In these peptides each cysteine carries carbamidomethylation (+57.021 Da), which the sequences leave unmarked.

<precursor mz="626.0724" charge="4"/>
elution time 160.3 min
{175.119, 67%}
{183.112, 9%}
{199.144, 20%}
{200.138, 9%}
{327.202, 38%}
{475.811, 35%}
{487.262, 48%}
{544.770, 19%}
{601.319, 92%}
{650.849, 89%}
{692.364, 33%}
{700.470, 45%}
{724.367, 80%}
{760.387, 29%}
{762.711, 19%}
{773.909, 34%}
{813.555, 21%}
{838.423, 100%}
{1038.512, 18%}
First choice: VVQVGDEVEVM[Oxidation]VLDIDEERRR (0.99)
Modifications: oxidation on M11; Formula: C104H177N31O38S; Calculated mass: 2500.2592 Da; Matched intensity: 79%; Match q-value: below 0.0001; Precursor neutral mass: 2500.260 Da; Residues whose order the peaks leave open: G5-V8, I15-R20
Fragment assignments:
- y13++, 838.423
- y9++, 601.319
- y10++, 650.849
- y11++, 724.367
- y1+, 175.119
- y7++, 487.262
- b3+, 327.202
- y12++, 773.909
- y11-CH4SO++, 692.364
- b2+, 199.144
- y8++, 544.770
- y17++, 1038.512

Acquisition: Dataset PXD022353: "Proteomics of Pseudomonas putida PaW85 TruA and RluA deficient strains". Sample origin: Pseudomonas putida KT2440. Sample details: strain: PaW85 (KT2440 isogenic); material: whole cells; genotype: wild type; medium: M9 glucose + casamino acids; time: mid-log phase. Proteolysis: trypsin. MS/MS acquired on LTQ Orbitrap XL.